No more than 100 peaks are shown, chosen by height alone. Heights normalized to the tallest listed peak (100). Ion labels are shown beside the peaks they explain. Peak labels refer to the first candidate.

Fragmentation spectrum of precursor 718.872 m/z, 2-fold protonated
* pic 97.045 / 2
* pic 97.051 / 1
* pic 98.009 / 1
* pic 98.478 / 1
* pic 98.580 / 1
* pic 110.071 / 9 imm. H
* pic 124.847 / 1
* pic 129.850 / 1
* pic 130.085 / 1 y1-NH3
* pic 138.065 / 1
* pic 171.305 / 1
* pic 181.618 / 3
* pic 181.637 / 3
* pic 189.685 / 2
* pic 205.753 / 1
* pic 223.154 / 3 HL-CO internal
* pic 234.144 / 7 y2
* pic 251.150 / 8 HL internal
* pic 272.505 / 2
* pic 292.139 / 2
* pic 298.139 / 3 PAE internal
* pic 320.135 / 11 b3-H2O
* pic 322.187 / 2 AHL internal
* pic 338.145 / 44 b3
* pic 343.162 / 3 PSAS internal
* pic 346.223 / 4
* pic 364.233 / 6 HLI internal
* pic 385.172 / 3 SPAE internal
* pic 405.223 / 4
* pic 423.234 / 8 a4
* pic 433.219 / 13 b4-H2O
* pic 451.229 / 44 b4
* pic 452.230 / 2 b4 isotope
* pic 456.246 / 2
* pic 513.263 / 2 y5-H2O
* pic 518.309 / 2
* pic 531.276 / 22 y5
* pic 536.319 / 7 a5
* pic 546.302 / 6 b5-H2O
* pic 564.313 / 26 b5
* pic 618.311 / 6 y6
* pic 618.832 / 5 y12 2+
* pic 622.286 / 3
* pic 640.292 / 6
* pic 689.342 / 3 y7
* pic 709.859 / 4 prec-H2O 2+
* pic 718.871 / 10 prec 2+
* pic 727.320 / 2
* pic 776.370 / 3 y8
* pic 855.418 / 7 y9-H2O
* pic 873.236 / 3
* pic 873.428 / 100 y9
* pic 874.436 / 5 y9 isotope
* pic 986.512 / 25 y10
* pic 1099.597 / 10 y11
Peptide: EAHLIPSASPAESK
Assignment confidence: 99%
Mods: none; Formula: C62H101N17O22; Measured neutral mass: 1435.729 Da; Stretches of unproven order: E1-A2, P10-E12, S13-K14

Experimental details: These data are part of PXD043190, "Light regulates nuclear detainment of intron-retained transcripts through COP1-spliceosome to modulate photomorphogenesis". Sample: Arabidopsis thaliana. Proteins were cut into peptides with trypsin. Spectra from Orbitrap Fusion, fragmentation method HCD.